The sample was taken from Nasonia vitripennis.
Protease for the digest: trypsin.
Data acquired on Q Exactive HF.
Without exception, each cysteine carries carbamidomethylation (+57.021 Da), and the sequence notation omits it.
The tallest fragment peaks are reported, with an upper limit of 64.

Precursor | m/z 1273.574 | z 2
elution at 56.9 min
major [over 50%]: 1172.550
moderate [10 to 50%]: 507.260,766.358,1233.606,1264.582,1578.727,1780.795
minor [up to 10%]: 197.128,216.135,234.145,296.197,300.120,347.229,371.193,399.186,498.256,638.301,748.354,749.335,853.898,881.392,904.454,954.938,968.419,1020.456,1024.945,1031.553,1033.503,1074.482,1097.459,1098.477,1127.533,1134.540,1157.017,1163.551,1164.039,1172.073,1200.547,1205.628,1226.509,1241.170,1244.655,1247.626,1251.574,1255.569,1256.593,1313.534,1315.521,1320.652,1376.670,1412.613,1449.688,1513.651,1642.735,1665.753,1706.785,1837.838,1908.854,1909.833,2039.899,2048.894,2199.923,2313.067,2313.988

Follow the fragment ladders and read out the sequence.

For the precursor at m/z 1273.574 in charge state 2+, the neutral mass is 2545.133 Da.

In the y series, reading runs from the C-terminus and begins at water plus a proton (19.018):
y2 234.145: +215.127 = a gap that may be K + S (this step gives no order)
y3 347.229: +113.084 = L/I
y4 507.260: +160.031 = C(+57.02)
y5 638.301: +131.041 = M
y6 766.358: +128.057 = Q
y7 881.392: +115.034 = D
y8 968.419: +87.027 = S
y9 1097.459: +129.040 = E
y10 1226.509: +129.050 = E
y11 1313.534: +87.025 = S
y12 1412.613: +99.079 = V
y13 1513.651: +101.038 = T
y? 2048.894: +535.243 = an unread stretch
Remainder from the last y ion to MH+: 497.25 = an unread stretch

Starting from a proton (1.007), the b series reads from the N-terminus:
b? 300.120: +299.113 = an unread stretch
b? 399.186: +99.066 = V
b? 498.256: +99.070 = V
b? 748.354: +250.098 = a gap that may be S + Y (this step gives no order)
b? 904.454: +156.100 = R
b? 1033.503: +129.049 = E
b? 1134.540: +101.037 = T
b? 1233.606: +99.066 = V
b? 1320.652: +87.046 = S
b? 1449.688: +129.036 = E
b? 1578.727: +129.039 = E
b? 1665.753: +87.026 = S
b? 1780.795: +115.042 = D
b? 1908.854: +128.059 = Q
b? 2039.899: +131.045 = M
b? 2199.923: +160.024 = C(+57.02)
MH+ less water exceeds the last b ion by 328.21, corresponding to an unread stretch

Result: (299.113 Da)VV(250.098 Da)RETVSEESDQMCL(215.127 Da), incomplete where a mass is shown. L = Leu or Ile.

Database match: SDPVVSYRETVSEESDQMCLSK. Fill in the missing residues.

SDP accounts for the 299.113 gap (calc. 299.112).
SY accounts for the 250.098 gap (calc. 250.095).
SK accounts for the 215.127 gap (calc. 215.127).
Total: 2545.131 Da calculated, 2545.133 Da from the precursor.

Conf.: 99%
Labelled peaks:
197.128  PV internal
216.135  y2-H2O
234.145  y2
296.197  PVV internal
300.120  b3
347.229  y3
371.193  a4
399.186  b4
498.256  b5
507.260  y4
638.301  y5
748.354  b7
749.335  y6-NH3
766.358  y6
881.392  y7
904.454  b8
954.938  b17 2+
968.419  y8
1020.456  b18 2+
1024.945  y17 2+
1033.503  b9
1074.482  y18 2+
1097.459  y9
1134.540  b10
1157.017  b20 2+
1163.551  y20-H2O 2+
1164.039  y20-NH3 2+
1172.550  y20 2+
1226.509  y10
1233.606  b11
1264.582  precursor-H2O 2+
1313.534  y11
1320.652  b12
1412.613  y12
1449.688  b13
1513.651  y13
1578.727  b14
1665.753  b15
1780.795  b16
1908.854  b17
2039.899  b18
2048.894  y17
2199.923  b19